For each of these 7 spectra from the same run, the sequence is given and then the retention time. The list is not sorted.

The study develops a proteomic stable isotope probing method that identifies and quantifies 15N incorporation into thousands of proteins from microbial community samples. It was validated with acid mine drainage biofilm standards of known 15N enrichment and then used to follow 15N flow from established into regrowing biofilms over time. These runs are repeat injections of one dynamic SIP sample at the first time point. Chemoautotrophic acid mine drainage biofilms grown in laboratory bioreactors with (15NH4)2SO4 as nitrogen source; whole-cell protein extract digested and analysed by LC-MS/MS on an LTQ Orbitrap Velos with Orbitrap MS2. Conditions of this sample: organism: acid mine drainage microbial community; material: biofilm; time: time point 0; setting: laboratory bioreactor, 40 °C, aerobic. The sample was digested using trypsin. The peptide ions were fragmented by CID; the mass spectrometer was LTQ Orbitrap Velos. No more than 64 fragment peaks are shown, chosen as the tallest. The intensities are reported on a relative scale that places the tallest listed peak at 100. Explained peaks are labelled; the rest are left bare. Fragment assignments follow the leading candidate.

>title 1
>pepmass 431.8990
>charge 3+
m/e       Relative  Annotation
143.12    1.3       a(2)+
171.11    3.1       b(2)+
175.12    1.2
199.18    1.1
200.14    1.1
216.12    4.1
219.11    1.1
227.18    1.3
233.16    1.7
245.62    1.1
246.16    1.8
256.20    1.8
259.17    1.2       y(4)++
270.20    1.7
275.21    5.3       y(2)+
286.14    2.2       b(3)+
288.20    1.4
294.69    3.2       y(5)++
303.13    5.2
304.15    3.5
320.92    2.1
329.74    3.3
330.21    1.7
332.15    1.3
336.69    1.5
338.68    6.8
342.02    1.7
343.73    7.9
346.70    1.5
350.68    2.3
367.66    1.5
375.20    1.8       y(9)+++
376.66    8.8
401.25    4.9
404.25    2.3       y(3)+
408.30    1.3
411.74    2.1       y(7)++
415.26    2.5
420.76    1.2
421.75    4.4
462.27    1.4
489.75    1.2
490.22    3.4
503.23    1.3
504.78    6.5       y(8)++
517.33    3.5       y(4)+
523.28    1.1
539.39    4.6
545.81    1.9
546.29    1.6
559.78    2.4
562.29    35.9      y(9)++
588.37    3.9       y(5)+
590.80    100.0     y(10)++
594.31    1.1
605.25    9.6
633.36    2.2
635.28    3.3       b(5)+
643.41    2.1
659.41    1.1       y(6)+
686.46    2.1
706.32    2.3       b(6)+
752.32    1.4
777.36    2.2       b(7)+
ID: LGDWYAAIEKK (confidence 99%)
Elution time: 67.0 minutes

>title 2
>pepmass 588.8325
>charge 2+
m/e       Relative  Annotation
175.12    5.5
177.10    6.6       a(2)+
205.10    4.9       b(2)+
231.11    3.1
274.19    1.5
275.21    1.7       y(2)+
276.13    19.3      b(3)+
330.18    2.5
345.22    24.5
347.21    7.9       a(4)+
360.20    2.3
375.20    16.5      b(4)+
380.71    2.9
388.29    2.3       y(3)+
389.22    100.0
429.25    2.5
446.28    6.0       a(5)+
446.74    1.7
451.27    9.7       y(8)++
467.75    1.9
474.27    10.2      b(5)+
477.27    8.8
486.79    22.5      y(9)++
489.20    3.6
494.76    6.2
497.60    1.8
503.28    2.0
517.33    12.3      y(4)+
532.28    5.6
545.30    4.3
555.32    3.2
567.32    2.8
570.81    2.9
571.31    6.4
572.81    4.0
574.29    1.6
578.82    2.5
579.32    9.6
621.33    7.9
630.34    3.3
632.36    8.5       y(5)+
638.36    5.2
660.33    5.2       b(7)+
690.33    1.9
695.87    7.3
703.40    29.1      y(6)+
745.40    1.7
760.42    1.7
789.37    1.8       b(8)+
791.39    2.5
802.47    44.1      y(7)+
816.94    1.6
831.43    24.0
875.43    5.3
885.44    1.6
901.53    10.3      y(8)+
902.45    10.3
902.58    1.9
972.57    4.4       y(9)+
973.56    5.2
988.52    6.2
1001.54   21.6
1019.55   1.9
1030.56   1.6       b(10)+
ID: GFAVVADEIKK (confidence 99%)
Elution time: 56.6 minutes

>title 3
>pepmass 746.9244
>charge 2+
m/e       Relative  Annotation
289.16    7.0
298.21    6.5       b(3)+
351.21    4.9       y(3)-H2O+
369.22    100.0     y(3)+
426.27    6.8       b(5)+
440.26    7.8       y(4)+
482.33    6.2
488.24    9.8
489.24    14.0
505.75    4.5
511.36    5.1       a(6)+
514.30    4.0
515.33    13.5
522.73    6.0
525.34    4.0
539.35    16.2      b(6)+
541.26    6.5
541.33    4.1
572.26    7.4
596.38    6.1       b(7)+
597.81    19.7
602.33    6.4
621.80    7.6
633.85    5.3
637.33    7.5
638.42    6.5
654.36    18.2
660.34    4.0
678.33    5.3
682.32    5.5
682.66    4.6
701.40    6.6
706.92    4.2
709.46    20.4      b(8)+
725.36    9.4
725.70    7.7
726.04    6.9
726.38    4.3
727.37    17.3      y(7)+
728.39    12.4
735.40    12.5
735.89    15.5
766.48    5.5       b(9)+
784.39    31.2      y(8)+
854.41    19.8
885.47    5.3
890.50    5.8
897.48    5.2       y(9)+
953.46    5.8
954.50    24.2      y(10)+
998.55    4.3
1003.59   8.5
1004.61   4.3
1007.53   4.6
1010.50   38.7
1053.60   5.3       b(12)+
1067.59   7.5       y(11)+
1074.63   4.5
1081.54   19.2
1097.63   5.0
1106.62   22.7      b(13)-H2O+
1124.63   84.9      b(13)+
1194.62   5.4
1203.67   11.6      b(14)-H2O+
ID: LLAGALGLGGETAPPR (confidence 90%); alternatively ALILAGVDHLAENR at M+1 (confidence 10%)
More than one sequence is compatible with the scan.
Elution time: 70.3 minutes

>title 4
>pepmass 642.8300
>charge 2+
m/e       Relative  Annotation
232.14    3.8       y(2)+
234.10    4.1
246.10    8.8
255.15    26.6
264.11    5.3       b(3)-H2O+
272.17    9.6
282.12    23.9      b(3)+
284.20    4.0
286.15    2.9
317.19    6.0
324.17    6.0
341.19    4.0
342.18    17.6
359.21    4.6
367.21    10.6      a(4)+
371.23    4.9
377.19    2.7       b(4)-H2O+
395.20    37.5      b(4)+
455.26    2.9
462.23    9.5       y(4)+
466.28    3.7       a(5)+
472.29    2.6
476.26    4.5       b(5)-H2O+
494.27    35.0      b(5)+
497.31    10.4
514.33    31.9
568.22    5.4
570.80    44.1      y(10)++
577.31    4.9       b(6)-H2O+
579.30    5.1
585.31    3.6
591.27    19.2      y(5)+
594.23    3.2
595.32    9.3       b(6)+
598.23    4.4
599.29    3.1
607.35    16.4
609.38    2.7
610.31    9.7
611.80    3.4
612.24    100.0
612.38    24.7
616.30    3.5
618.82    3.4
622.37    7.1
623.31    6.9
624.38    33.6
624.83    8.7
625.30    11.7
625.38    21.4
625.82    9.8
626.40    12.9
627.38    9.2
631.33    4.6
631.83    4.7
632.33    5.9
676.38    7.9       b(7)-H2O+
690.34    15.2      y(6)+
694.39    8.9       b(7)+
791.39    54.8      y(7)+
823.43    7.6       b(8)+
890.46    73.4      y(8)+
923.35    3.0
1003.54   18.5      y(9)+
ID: GSHIVTVETEGR (confidence 99%)
Elution time: 40.3 minutes

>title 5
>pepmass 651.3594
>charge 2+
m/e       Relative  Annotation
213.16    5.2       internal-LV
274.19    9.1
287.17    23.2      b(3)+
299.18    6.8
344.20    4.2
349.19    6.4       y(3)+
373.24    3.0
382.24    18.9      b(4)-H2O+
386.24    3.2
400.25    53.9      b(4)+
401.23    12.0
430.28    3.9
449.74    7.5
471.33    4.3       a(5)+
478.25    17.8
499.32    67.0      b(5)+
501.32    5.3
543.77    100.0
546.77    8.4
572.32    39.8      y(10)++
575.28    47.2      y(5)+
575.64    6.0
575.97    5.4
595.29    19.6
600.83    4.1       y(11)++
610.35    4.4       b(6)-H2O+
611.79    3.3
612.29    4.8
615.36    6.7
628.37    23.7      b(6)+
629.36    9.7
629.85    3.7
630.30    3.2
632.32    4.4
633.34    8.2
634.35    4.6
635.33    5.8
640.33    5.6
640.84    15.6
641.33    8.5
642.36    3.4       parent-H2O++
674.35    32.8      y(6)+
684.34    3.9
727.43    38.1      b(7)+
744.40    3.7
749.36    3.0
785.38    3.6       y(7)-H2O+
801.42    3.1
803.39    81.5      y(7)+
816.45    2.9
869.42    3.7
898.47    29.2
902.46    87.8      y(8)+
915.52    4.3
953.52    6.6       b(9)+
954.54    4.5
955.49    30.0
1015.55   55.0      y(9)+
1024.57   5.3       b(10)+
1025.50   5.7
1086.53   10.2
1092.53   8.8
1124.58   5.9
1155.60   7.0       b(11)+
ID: TGKLVEVPEAMK (confidence 99%)
Elution time: 53.4 minutes

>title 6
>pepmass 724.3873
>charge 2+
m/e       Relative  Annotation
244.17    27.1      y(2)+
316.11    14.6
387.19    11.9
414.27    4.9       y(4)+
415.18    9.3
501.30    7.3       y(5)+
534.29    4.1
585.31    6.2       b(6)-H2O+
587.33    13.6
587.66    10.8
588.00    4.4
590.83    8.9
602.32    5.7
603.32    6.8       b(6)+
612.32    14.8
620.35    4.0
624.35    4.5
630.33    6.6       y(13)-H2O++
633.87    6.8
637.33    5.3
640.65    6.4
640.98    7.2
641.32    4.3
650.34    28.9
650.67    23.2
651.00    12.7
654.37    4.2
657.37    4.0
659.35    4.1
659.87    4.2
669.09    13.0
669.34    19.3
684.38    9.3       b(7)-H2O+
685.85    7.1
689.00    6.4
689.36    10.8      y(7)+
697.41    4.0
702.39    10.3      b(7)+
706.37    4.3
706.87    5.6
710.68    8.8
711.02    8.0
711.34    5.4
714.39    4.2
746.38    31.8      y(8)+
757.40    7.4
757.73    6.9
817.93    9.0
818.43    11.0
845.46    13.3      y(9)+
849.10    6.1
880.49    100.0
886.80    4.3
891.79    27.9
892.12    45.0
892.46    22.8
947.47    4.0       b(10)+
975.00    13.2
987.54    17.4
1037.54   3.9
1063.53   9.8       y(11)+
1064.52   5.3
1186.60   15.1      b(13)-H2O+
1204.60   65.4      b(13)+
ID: IGTLSMVGGMSGIPK (confidence 99%)
Elution time: 74.0 minutes

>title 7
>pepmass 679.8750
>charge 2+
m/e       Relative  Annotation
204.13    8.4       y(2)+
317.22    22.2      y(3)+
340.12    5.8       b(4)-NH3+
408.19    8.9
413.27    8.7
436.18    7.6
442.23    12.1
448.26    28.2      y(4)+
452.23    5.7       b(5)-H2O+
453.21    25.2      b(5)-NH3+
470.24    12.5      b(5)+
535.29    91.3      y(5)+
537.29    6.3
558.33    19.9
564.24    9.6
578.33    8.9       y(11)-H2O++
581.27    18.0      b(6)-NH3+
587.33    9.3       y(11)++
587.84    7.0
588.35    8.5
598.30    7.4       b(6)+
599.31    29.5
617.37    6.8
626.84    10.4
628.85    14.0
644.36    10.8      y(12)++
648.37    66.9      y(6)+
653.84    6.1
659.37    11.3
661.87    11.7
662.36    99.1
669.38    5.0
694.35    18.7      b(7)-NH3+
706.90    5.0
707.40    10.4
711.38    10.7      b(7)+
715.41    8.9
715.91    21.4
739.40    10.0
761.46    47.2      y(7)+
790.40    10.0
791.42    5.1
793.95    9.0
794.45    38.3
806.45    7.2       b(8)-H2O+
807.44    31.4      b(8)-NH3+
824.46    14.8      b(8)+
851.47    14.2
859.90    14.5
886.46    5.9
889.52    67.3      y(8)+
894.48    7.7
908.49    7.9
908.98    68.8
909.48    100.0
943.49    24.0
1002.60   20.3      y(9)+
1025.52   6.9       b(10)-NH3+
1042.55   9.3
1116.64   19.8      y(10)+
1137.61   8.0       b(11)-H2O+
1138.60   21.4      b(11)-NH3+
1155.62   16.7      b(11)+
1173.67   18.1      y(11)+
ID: ANGNLQILSMLGK (confidence 99%)
Elution time: 84.6 minutes